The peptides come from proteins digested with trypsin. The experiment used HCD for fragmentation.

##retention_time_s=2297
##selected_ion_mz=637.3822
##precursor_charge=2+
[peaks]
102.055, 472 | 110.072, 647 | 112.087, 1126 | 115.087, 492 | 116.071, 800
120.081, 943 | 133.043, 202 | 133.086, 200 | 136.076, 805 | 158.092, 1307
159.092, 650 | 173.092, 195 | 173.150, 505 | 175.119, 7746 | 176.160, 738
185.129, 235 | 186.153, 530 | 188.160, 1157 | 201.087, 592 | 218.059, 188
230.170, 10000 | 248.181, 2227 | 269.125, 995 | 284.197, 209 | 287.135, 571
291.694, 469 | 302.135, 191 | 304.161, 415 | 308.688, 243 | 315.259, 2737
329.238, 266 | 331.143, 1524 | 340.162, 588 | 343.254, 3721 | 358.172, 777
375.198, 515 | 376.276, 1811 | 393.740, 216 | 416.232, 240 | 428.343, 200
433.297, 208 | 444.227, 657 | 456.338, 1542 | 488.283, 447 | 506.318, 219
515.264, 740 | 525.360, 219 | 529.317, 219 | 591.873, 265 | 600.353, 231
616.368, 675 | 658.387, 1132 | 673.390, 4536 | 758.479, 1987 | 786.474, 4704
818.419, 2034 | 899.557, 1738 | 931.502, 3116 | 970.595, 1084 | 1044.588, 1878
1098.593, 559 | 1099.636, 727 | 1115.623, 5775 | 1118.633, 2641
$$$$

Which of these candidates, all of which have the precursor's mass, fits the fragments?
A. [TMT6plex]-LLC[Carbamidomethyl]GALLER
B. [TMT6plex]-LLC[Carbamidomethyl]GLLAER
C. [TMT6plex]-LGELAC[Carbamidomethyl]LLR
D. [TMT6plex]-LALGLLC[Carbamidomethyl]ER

B = [TMT6plex]-LLC[Carbamidomethyl]GLLAER.

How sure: almost certain, 99%
Fragment matches:
175.119  y1
304.161  y2
375.198  y3
488.283  y4
658.387  y6
818.419  y7
931.502  y8
343.254  b1
456.338  b2
616.368  b3
673.390  b4
786.474  b5
899.557  b6
970.595  b7
1099.636  b8
158.092  y1-NH3
287.135  y2-NH3
358.172  y3-NH3
315.259  a1
428.343  a2
758.479  a5
173.092  internal-AE-CO
185.129  internal-LA
201.087  internal-AE
218.059  internal-C[Carbamidomethyl]G
284.197  internal-GLL
331.143  internal-LC[Carbamidomethyl]G
444.227  internal-LC[Carbamidomethyl]GL
102.055  imm E
112.087  imm R-NH3
133.043  imm C(cam)
230.170  tag ion